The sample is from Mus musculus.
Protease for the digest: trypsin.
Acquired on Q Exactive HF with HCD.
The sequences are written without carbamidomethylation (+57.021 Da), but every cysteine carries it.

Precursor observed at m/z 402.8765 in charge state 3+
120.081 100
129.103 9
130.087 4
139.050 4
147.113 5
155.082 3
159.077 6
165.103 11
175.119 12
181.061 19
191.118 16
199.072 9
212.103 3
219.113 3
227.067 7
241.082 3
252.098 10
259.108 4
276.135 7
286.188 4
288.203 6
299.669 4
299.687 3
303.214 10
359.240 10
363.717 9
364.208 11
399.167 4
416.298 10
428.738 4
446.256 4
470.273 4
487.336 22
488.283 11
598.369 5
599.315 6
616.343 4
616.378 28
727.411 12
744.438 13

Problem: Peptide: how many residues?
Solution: A total of 10 residues.

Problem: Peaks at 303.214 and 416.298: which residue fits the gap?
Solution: Here the gap is 113.084, a match for leucine or isoleucine (L/I) with its residue mass of 113.084.

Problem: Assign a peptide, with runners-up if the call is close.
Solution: EDAFQEAIRK, firm

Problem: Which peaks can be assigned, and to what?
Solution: 147.11 -> y1, 303.21 -> y2, 416.30 -> y3, 487.34 -> y4, 616.38 -> y5, 744.44 -> y6, 446.26 -> y7++, 129.10 -> y1-H2O, 130.09 -> y1-NH3, 286.19 -> y2-NH3, 598.37 -> y5-H2O, 299.69 -> y5-H2O++, 727.41 -> y6-NH3, 363.72 -> y6-H2O++, 364.21 -> y6-NH3++, 227.07 -> b2-H2O, 191.12 -> int(AF-CO), 219.11 -> int(AF), 276.14 -> int(FQ), 470.27 -> int(EAIR), 120.08 -> immonium F

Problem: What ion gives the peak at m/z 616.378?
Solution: The peak at m/z 616.378 belongs to y5, i.e. the last 5 residues (EAIRK), charge 1+.